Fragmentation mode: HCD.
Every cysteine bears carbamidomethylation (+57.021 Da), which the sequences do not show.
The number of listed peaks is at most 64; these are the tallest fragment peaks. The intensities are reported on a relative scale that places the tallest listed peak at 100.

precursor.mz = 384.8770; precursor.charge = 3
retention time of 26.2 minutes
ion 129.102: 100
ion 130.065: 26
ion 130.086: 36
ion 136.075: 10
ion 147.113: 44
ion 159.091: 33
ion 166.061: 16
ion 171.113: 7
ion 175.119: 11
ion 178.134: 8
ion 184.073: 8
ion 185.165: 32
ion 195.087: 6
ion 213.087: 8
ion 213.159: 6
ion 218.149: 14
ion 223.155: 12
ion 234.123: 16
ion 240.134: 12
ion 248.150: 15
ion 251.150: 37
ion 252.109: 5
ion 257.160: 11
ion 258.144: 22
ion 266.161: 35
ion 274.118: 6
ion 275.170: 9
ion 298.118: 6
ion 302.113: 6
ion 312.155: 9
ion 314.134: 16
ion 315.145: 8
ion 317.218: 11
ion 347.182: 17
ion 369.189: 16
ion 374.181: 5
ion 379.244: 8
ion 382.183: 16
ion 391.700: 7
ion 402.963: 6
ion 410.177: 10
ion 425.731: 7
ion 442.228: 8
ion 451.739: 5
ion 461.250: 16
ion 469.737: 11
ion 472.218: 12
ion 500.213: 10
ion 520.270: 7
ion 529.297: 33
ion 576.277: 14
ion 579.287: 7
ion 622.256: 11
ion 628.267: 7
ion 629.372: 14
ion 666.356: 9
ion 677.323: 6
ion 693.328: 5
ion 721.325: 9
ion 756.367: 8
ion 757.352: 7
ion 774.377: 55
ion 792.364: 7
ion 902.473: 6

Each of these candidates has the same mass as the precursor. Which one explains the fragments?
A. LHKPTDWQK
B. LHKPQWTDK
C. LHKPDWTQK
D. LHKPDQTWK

It's A: LHKPTDWQK.

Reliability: 0.99
Assignments: 147.113: y1 +K; 275.170: y2 +Q; 461.250: y3 +W; 576.277: y4 +D; 677.323: y5 +T; 774.377: y6 +P; 902.473: y7 +K; 451.739: y7²⁺; 520.270: y8²⁺ +H; 347.182: y8³⁺; 251.150: b2 +LH; 379.244: b3 +K; 129.102: y1-H2O; 130.086: y1-NH3; 257.160: y2-H2O; 258.144: y2-NH3; 756.367: y6-H2O; 757.352: y6-NH3; 223.155: a2; 314.134: internal-PTD; 442.228: internal-KPTD; 500.213: internal-PTDW; 159.091: imm. W